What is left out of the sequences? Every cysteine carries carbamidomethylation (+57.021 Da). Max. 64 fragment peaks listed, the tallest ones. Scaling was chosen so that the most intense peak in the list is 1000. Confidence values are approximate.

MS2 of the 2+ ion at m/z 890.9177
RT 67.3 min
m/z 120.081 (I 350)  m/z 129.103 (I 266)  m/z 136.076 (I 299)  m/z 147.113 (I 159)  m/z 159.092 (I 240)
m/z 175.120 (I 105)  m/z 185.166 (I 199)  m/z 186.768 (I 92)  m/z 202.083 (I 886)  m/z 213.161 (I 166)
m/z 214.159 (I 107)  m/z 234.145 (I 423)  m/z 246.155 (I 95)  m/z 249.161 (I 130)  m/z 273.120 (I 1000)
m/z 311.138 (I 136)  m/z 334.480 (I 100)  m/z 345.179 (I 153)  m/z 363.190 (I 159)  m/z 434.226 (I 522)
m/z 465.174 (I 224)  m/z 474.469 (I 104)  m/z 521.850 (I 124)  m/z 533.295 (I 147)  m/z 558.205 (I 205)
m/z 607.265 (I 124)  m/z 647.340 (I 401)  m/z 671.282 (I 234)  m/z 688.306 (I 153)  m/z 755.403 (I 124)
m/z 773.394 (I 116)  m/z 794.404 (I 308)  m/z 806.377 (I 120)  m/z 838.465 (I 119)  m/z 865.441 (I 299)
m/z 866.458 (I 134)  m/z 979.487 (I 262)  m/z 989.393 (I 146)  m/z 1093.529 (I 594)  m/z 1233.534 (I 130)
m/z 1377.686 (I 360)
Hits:
- SNAMGNLNNAFNVAESK - high
Modifications: none
Elemental formula: C73H117N23O27S
Calculated mass: 1779.8210 Da
Error: -0.1 ppm
Explained intensity: 69%
Bond coverage: 13 of 16
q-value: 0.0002
Precursor neutral mass: 1779.821 Da
Fragment ions:
m/z 120.081 (I 350)[F immonium]  m/z 129.103 (I 266)[y1-H2O]  m/z 136.076 (I 299)[unassigned]  m/z 147.113 (I 159)[y1]  m/z 159.092 (I 240)[unassigned]
m/z 175.120 (I 105)[unassigned]  m/z 185.166 (I 199)[unassigned]  m/z 186.768 (I 92)[unassigned]  m/z 202.083 (I 886)[b2]  m/z 213.161 (I 166)[unassigned]
m/z 214.159 (I 107)[unassigned]  m/z 234.145 (I 423)[y2]  m/z 246.155 (I 95)[unassigned]  m/z 249.161 (I 130)[unassigned]  m/z 273.120 (I 1000)[b3]
m/z 311.138 (I 136)[unassigned]  m/z 334.480 (I 100)[unassigned]  m/z 345.179 (I 153)[y3-H2O]  m/z 363.190 (I 159)[y3]  m/z 434.226 (I 522)[y4]
m/z 465.174 (I 224)[unassigned]  m/z 474.469 (I 104)[unassigned]  m/z 521.850 (I 124)[unassigned]  m/z 533.295 (I 147)[y5]  m/z 558.205 (I 205)[b6-NH3]
m/z 607.265 (I 124)[unassigned]  m/z 647.340 (I 401)[y6]  m/z 671.282 (I 234)[b7-NH3]  m/z 688.306 (I 153)[b7]  m/z 755.403 (I 124)[unassigned]
m/z 773.394 (I 116)[unassigned]  m/z 794.404 (I 308)[y7]  m/z 806.377 (I 120)[unassigned]  m/z 838.465 (I 119)[unassigned]  m/z 865.441 (I 299)[y8]
m/z 866.458 (I 134)[unassigned]  m/z 979.487 (I 262)[y9]  m/z 989.393 (I 146)[unassigned]  m/z 1093.529 (I 594)[y10]  m/z 1233.534 (I 130)[unassigned]
m/z 1377.686 (I 360)[y13]

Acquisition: Digestion was done with trypsin. The mass spectrometer was Q Exactive HF.